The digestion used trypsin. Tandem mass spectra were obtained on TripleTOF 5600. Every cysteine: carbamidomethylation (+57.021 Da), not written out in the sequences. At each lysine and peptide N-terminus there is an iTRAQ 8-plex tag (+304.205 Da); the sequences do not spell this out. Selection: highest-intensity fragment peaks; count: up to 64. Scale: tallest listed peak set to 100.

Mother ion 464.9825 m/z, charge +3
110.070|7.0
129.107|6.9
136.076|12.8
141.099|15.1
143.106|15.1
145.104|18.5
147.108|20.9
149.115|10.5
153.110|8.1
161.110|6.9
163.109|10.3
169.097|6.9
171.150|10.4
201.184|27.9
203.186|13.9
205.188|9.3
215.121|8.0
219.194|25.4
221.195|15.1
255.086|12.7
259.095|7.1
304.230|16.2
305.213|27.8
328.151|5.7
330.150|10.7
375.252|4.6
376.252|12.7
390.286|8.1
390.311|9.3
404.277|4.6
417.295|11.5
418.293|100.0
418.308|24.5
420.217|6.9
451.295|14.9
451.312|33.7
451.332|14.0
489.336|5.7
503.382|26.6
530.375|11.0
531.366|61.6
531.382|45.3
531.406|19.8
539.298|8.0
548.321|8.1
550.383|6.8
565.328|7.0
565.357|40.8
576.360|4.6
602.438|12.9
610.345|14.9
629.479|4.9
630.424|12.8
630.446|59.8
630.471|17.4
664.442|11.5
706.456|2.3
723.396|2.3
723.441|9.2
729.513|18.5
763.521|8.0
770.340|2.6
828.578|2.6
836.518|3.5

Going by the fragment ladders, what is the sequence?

Neutral precursor mass: 1391.926 Da, from m/z 464.9825 at charge 3+.

Take water plus a proton (19.018) as the start and read the y series from the C-terminus:
y1 451.312: +432.294 = K(+304.21)
y2 565.357: +114.045 = N
y3 664.442: +99.085 = V
Whole peptide (MH+) minus the last y ion: 728.49 = a gap of unknown composition

The b series is read from the N-terminus and starts from a proton (1.007):
b1 418.293: +417.286 = L/I with the terminal +304.21
b2 531.382: +113.089 = L/I
b3 630.446: +99.064 = V
b4 729.513: +99.067 = V
b5 828.578: +99.065 = V
Taking water and the last b ion from MH+ leaves 546.34 = a mass that would fit K(+304.21) + N

The peptide assignment is LLVVVNK, for which the calculated mass is 1391.933 Da. The masses do not tell L from I, so that choice is not read from the ladders.

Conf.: 99%
Peak assignments:
mz,ion
305.213,cleaved tag
418.293,b1
451.312,y1
503.382,a2
531.382,b2
548.321,y2-NH3
565.357,y2
602.438,a3
630.446,b3
664.442,y3
729.513,b4
828.578,b5